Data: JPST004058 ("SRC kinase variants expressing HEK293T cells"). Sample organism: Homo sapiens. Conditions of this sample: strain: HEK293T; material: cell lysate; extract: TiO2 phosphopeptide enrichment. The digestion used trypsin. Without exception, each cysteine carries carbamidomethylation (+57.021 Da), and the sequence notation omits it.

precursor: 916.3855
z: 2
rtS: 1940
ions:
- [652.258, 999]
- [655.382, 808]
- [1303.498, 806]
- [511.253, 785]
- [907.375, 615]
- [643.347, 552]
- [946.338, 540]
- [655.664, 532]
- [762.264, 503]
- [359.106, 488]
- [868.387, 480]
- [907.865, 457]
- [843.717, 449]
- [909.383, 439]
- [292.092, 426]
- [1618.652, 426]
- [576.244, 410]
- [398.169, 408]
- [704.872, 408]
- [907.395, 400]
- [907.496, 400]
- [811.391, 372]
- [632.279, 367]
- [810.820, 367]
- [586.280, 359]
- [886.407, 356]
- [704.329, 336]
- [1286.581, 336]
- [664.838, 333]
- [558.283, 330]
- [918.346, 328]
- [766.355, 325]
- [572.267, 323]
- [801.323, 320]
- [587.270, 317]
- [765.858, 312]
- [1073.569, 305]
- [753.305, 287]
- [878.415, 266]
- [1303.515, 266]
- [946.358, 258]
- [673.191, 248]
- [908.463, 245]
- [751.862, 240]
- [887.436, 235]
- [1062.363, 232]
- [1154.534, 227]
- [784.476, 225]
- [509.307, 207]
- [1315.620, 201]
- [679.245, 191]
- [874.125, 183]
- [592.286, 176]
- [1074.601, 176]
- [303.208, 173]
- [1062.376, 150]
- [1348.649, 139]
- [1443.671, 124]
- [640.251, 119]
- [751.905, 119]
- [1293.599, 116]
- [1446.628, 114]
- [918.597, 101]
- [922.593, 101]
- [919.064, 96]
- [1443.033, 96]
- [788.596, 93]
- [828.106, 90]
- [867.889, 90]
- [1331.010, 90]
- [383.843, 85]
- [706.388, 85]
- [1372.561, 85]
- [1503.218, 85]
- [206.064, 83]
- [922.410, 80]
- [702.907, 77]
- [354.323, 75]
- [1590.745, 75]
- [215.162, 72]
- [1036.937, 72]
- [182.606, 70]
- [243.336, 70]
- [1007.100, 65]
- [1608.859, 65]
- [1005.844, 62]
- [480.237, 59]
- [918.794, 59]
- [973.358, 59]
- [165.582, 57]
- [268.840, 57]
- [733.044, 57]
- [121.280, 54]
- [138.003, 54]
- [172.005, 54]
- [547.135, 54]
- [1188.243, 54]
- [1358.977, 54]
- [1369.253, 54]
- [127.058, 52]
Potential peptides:
1) NVDSILEDY[Phospho]ANY[Phospho]KK: leaning
Precursor neutral mass: 1830.756 Da
Fragment ions:
- y4+, 632.279
- y6+, 946.338
- y9+, 1303.498
- y9++, 652.258
- y12+, 1618.652
- b8+, 886.407
- y12-NH3++, 801.323
- b4-H2O+, 398.169
- b5-H2O+, 511.253
- precursor-H2O++, 907.375
- precursor-NH3++, 907.865